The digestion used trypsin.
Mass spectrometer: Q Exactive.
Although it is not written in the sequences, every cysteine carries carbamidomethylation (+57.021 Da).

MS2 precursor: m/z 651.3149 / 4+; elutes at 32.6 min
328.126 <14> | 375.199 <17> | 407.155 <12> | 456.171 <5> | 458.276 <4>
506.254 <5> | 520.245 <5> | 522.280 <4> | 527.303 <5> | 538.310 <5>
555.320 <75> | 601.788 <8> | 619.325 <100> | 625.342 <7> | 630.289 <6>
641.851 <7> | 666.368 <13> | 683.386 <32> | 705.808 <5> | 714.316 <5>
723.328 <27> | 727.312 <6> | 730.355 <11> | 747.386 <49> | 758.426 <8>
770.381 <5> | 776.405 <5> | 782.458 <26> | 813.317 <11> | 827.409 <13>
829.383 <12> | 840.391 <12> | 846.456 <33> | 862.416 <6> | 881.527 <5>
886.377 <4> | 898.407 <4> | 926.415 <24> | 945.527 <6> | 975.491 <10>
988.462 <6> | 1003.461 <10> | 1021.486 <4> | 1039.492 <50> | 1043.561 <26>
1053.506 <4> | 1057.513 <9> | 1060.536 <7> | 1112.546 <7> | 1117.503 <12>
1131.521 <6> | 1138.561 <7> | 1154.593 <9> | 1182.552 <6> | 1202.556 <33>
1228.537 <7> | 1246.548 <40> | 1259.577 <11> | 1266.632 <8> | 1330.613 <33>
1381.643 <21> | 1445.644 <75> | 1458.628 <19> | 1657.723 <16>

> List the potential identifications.
AQEEM[+15.9949]AHLLYGADPDVVQPM[+15.9949]TVR - 99%

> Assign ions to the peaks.
y4	522.280
y5	619.325
y6	747.386
y7	846.456
y8	945.527
y9	1060.536
b7	813.317
b8	926.415
b9	1039.492
b9^2	520.245
b10	1202.556
b10^2	601.788
b11	1259.577
b11^2	630.289
b12	1330.613
b13	1445.644
b13^2	723.328
b15	1657.723
y4-64	458.276
y6-64	683.386
y6-17	730.355
y7-64	782.458
y8-64	881.527
b9-64	975.491
b9-18	1021.486
b10-64	1138.561
b13-64	1381.643
b13-18^2	714.316
a8	898.407
int YGAD	407.155
int HLLY	527.303

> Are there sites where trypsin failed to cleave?
None were missed.

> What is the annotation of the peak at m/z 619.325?
That's y5 at m/z 619.325, in other words the last 5 residues (PMTVR), charge 1+.